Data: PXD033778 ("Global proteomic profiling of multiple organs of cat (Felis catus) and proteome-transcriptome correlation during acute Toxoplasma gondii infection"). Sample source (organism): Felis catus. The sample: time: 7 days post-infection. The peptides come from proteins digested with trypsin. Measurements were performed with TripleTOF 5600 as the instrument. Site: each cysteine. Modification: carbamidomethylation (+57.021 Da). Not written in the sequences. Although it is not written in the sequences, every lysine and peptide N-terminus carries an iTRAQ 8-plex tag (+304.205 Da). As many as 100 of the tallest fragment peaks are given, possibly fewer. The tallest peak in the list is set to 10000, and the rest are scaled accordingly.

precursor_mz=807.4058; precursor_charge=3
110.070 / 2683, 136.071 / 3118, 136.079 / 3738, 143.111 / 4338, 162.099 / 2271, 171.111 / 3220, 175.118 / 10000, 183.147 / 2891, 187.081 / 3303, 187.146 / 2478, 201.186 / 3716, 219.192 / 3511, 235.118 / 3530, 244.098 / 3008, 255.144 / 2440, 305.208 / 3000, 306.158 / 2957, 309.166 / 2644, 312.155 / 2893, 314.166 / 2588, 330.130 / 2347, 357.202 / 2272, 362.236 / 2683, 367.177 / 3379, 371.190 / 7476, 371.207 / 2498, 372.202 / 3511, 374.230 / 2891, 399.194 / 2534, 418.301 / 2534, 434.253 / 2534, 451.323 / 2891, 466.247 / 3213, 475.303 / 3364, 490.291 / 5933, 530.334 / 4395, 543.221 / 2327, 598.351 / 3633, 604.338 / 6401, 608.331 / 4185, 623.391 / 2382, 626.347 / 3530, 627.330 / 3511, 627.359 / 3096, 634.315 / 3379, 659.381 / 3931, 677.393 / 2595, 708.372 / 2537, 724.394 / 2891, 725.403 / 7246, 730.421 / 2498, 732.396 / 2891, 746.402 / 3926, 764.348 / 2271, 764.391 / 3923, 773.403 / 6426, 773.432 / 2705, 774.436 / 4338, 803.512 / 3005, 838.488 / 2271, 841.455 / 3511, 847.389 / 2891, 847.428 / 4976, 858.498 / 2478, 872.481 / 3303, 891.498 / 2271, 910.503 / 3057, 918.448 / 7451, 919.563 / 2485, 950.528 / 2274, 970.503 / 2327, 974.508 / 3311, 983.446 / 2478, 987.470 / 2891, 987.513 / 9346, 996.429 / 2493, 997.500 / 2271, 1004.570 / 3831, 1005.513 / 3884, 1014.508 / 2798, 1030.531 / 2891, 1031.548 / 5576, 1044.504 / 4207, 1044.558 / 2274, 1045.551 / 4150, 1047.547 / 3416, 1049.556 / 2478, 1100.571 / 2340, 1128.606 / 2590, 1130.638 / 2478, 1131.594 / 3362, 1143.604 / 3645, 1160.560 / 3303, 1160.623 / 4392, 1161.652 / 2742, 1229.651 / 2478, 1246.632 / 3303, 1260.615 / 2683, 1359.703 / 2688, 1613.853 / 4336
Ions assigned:
175.12: y(1)
987.51: y(8)
918.45: b(6)
604.34: b(3)
490.29: b(2)
1031.55: b(7)
847.43: b(5)
530.33: y(4)
659.38: y(5)
841.46: y(7)-NH3
732.40: b(4)
1014.51: b(7)-NH3
362.24: b(1)
1260.62: y(10)
730.42: y(6)
330.13: int. AEE
970.50: y(8)-NH3
357.20: y(6)-NH3^2
Best hit: GQNQDALECLEQAEEIIR (confidence 99%)
Precursor mass error: -0.0 ppm; Backbone bonds with an ion: 13 of 17; Protein's organism: Felis catus; Stretches of unproven order: C9-L10, E11-Q12, E15-I17